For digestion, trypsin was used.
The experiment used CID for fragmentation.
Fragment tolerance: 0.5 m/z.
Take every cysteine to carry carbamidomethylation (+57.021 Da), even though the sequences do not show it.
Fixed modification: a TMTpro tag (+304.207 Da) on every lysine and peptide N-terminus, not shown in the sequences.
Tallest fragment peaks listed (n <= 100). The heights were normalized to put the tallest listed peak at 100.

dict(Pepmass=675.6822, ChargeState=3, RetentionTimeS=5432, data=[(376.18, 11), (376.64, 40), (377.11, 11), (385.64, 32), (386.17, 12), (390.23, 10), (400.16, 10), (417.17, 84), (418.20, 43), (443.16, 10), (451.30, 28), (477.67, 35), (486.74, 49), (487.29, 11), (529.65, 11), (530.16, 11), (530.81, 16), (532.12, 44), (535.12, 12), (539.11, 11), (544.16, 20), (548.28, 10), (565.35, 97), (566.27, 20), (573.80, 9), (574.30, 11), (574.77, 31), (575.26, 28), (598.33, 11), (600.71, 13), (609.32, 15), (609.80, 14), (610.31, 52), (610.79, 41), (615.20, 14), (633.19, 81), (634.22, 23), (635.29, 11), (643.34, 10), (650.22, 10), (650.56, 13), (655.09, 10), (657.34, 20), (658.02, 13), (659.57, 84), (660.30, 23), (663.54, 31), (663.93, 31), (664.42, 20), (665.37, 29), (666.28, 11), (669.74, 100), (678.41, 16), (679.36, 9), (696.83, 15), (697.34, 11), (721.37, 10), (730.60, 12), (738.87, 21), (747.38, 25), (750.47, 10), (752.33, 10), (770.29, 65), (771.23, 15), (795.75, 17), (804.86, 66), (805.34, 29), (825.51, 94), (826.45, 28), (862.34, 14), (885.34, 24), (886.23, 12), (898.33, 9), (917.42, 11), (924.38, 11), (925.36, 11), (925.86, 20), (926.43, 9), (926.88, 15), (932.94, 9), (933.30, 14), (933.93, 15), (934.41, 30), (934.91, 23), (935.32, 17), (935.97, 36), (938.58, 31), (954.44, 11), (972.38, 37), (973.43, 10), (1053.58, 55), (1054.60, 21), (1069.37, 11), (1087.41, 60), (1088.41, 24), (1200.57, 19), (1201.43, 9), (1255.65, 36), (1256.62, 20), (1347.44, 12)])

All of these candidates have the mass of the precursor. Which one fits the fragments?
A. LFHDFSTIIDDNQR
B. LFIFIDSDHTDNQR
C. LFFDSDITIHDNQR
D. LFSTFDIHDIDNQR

B, that is, LFIFIDSDHTDNQR. Matched b and y ions: 12 for A, 27 for B, 11 for C and 10 for D.

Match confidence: 0.99
Peaks accounted for:
y3: 417.17
y4: 532.12
y5: 633.19
y6: 770.29
y6++: 385.64
y7: 885.34
y7++: 443.16
y8: 972.38
y8++: 486.74
y9: 1087.41
y9++: 544.16
y10: 1200.57
y10++: 600.71
b2: 565.35
b3: 678.41
b4: 825.51
b5: 938.58
b6: 1053.58
b8: 1255.65
b9++: 696.83
b10++: 747.38
b11++: 805.34
b13++: 925.86
y3-NH3: 400.16
y5-H2O: 615.20
y6-H2O: 752.33
a1: 390.23
parent-H2O+++: 669.74
b2 13C: 566.27
y5 13C: 634.22
b3 13C: 679.36
y6 13C: 771.23
b4 13C: 826.45
y7 13C: 886.23
y8 13C: 973.43
b6 13C: 1054.60
y9 13C: 1088.41
y10 13C: 1201.43
b8 13C: 1256.62